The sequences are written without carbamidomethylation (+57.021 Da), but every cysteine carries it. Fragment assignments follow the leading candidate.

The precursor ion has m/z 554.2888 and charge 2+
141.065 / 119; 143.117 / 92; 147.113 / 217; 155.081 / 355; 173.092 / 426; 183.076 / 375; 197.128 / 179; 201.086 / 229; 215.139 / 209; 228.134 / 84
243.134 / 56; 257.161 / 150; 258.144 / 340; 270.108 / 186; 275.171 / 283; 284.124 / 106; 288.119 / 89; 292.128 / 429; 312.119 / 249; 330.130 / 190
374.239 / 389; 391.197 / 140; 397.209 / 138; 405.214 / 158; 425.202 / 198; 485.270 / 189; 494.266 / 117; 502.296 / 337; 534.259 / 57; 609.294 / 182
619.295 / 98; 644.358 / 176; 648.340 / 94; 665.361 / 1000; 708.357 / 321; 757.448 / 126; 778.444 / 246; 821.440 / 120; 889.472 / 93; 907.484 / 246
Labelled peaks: y1 +K at 147.113, y2 +Q at 275.171, y3 +V at 374.239, y4 +Q at 502.296, y5 +Y at 665.361, y6 +I at 778.444, y7 +E at 907.484, b2 +EA at 201.086, b3 +E at 330.130, y2-H2O at 257.161, y2-NH3 at 258.144, y4-NH3 at 485.270, y7-H2O at 889.472, b2-H2O at 183.076, b3-H2O at 312.119, b4-H2O at 425.202, a2 at 173.092, int EI-CO at 215.139, int QV at 228.134, int EI at 243.134, int YQ at 292.128, int YQV at 391.197, int IYQ at 405.214
ID: EAEIYQVQK, 99%
Mods: none; Calculated mass: 1106.5608 Da; Share of listed intensity explained: 71%; Bonds covered: 7 of 8; Protein match: LysM domain-containing protein (B9G79_06905, A0A1Z3N772); Residues: 145-153; Taxon: Bdellovibrio bacteriovorus; Neutral mass: 1106.563 Da
Probably co-isolated: GTEIVDTM[Oxidation]VK (2+), giving b3 at 288.119, y4 at 494.266, y5 at 609.294, y6 at 708.357, y7 at 821.440

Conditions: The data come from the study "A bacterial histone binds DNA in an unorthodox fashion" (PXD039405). Conditions of this sample: organism: Bdellovibrio bacteriovorus; material: cells; extract: whole cell extract; method: Q Exactive, HCD, 120 min gradient. Enzyme: trypsin. Fragment ions were generated by HCD.